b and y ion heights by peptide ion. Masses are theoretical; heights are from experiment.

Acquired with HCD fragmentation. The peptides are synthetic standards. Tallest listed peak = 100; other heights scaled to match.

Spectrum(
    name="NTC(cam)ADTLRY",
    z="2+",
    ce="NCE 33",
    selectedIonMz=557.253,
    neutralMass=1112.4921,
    productMz=[182.081, 216.098, 338.182, 376.129, 449.708, 451.266, 466.716, 500.232, 552.314, 667.341, 738.378, 898.409, 932.425, 999.456],
    height=[16, 24, 13, 6, 8, 13, 3, 2, 53, 66, 98, 100, 2, 5],
    annotation=["y_1", "b_2", "y_2", "b_3", "y_7²⁺", "y_3", "b_8²⁺", "y_8²⁺", "y_4", "y_5", "y_6", "y_7", "b_8", "y_8"]
)

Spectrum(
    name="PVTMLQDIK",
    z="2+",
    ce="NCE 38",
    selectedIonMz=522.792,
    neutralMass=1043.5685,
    productMz=[147.113, 197.128, 260.197, 298.176, 375.224, 429.217, 503.282, 616.366, 747.407, 785.386, 848.455, 947.523],
    height=[100, 65, 55, 30, 24, 10, 21, 31, 14, 8, 75, 27],
    annotation=["y_1", "b_2", "y_2", "b_3", "y_3", "b_4", "y_4", "y_5", "y_6", "b_7", "y_7", "y_8"]
)

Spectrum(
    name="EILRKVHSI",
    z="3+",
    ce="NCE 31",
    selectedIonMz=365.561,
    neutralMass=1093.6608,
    productMz=[110.071, 132.102, 219.134, 356.193, 370.232, 426.774, 438.774, 482.290, 483.316, 583.356, 739.457, 739.482],
    height=[100, 45, 45, 13, 36, 41, 25, 24, 6, 4, 12, 12],
    annotation=["immonium H", "y_1", "y_2", "y_3", "y_6²⁺", "y_7²⁺", "b_7²⁺", "b_8²⁺", "y_8²⁺", "y_5", "y_6", "b_6"]
)

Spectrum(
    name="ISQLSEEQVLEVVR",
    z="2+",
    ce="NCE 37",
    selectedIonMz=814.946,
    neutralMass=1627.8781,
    productMz=[175.119, 201.123, 329.182, 373.256, 502.298, 615.382, 714.451, 842.509, 971.552, 1100.595, 1187.627, 1300.711],
    height=[63, 44, 31, 16, 20, 25, 29, 30, 44, 41, 100, 41],
    annotation=["y_1", "b_2", "b_3", "y_3", "y_4", "y_5", "y_6", "y_7", "y_8", "y_9", "y_10", "y_11"]
)

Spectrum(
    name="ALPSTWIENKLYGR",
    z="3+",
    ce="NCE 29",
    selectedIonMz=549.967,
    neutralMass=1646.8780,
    productMz=[175.119, 185.128, 232.140, 254.648, 318.695, 375.716, 395.204, 440.238, 496.780, 508.288, 589.819, 636.383, 640.343, 683.859, 732.386, 750.426, 879.468, 992.552, 1178.632, 1279.679, 1366.711],
    height=[3, 16, 5, 1, 2, 6, 17, 2, 8, 18, 17, 5, 33, 52, 100, 9, 18, 12, 5, 2, 2],
    annotation=["y_1", "b_2", "y_2", "y_4²⁺", "y_5²⁺", "y_6²⁺", "y_3", "y_7²⁺", "y_8²⁺", "y_4", "y_9²⁺", "y_5", "y_10²⁺", "y_11²⁺", "y_12²⁺", "y_6", "y_7", "y_8", "y_9", "y_10", "y_11"]
)

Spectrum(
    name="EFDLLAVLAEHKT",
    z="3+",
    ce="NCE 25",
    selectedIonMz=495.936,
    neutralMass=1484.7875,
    productMz=[120.066, 193.113, 248.160, 277.118, 293.153, 349.695, 385.219, 392.145, 399.229, 434.748, 491.290, 505.229, 514.262, 547.832, 585.299, 605.346, 618.313, 678.880, 683.872, 689.350, 698.383, 788.419, 797.452, 868.489, 981.573],
    height=[1, 1, 3, 2, 2, 11, 4, 1, 14, 67, 100, 1, 4, 30, 13, 80, 1, 4, 1, 2, 14, 1, 5, 5, 1],
    annotation=["y_1", "y_3²⁺", "y_2", "b_2", "y_5²⁺", "y_6²⁺", "y_3", "b_3", "y_7²⁺", "y_8²⁺", "y_9²⁺", "b_4", "y_4", "y_10²⁺", "y_5", "y_11²⁺", "b_5", "y_12²⁺", "b_12²⁺", "b_6", "y_6", "b_7", "y_7", "y_8", "y_9"]
)

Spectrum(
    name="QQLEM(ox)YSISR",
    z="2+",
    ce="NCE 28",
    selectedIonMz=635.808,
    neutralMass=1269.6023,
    productMz=[175.119, 257.124, 262.151, 370.208, 375.235, 386.687, 451.208, 462.267, 499.251, 507.750, 571.779, 625.330, 772.366, 901.408, 1014.492, 1142.551],
    height=[28, 36, 54, 8, 27, 7, 9, 82, 5, 36, 9, 100, 85, 92, 88, 6],
    annotation=["y_1", "b_2", "y_2", "b_3", "y_3", "y_6²⁺", "y_7²⁺", "y_4", "b_4", "y_8²⁺", "y_9²⁺", "y_5", "y_6", "y_7", "y_8", "y_9"]
)

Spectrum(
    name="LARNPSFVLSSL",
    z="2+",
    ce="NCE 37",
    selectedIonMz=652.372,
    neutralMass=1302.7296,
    productMz=[132.102, 185.128, 219.134, 306.166, 320.182, 341.230, 393.716, 443.251, 455.272, 499.793, 639.357, 786.426, 885.494, 998.578, 1085.610, 1172.642],
    height=[22, 1, 43, 8, 5, 7, 10, 7, 13, 2, 18, 100, 87, 26, 12, 2],
    annotation=["y_1", "b_2", "y_2", "y_3", "b_6²⁺", "b_3", "b_7²⁺", "b_8²⁺", "b_4", "b_9²⁺", "b_6", "b_7", "b_8", "b_9", "b_10", "b_11"]
)

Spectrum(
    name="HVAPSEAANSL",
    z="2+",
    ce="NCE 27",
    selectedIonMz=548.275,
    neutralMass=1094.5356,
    productMz=[110.071, 132.102, 219.134, 237.135, 308.172, 311.153, 333.177, 346.672, 382.190, 404.214, 439.212, 475.251, 482.728, 492.257, 621.299, 692.336, 763.373, 788.378, 859.416, 877.416, 964.448],
    height=[7, 15, 62, 26, 19, 3, 13, 47, 32, 3, 10, 3, 71, 4, 47, 81, 100, 3, 4, 70, 16],
    annotation=["immonium H", "y_1", "y_2", "b_2", "b_3", "b_6²⁺", "y_3", "b_7²⁺", "b_8²⁺", "y_4", "b_9²⁺", "y_5", "b_10²⁺", "b_5", "b_6", "b_7", "b_8", "y_8", "y_9", "b_9", "b_10"]
)

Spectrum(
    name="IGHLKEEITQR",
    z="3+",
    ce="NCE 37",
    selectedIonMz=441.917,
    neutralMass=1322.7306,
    productMz=[171.113, 175.119, 202.616, 275.179, 303.178, 308.172, 388.201, 404.222, 404.225, 421.256, 452.248, 508.790, 517.309, 577.320, 605.831, 646.352, 678.393, 775.394, 807.436, 903.489, 1016.573],
    height=[4, 42, 2, 1, 19, 54, 2, 100, 100, 6, 6, 3, 40, 4, 6, 28, 2, 37, 4, 35, 22],
    annotation=["b_2", "y_1", "y_3²⁺", "b_5²⁺", "y_2", "b_3", "y_6²⁺", "b_7²⁺", "y_3", "b_4", "y_7²⁺", "y_8²⁺", "y_4", "y_9²⁺", "y_10²⁺", "y_5", "b_6", "y_6", "b_7", "y_7", "y_8"]
)

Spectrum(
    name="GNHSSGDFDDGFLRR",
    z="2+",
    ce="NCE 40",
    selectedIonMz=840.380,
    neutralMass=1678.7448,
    productMz=[175.119, 309.131, 396.163, 513.262, 648.394, 763.421],
    height=[100, 37, 14, 6, 27, 7],
    annotation=["y_1", "b_3", "b_4", "y_8²⁺", "y_5", "y_6"]
)

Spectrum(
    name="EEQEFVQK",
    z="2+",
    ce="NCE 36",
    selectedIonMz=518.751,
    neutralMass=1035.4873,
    productMz=[147.113, 259.092, 261.158, 275.171, 374.240, 516.194, 521.308, 650.351, 778.409, 907.452],
    height=[73, 15, 3, 100, 88, 8, 94, 62, 29, 3],
    annotation=["y_1", "b_2", "y_4²⁺", "y_2", "y_3", "b_4", "y_4", "y_5", "y_6", "y_7"]
)

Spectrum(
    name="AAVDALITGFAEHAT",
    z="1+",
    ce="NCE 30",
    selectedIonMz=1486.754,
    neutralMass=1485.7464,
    productMz=[328.162, 357.177, 428.214, 457.204, 528.241, 541.298, 654.382, 675.310, 732.331, 833.379, 946.463, 959.520, 1030.557, 1130.584],
    height=[79, 28, 56, 26, 39, 100, 45, 18, 57, 64, 27, 17, 17, 15],
    annotation=["y_3", "b_4", "b_5", "y_4", "y_5", "b_6", "b_7", "y_6", "y_7", "y_8", "y_9", "b_10", "b_11", "y_11"]
)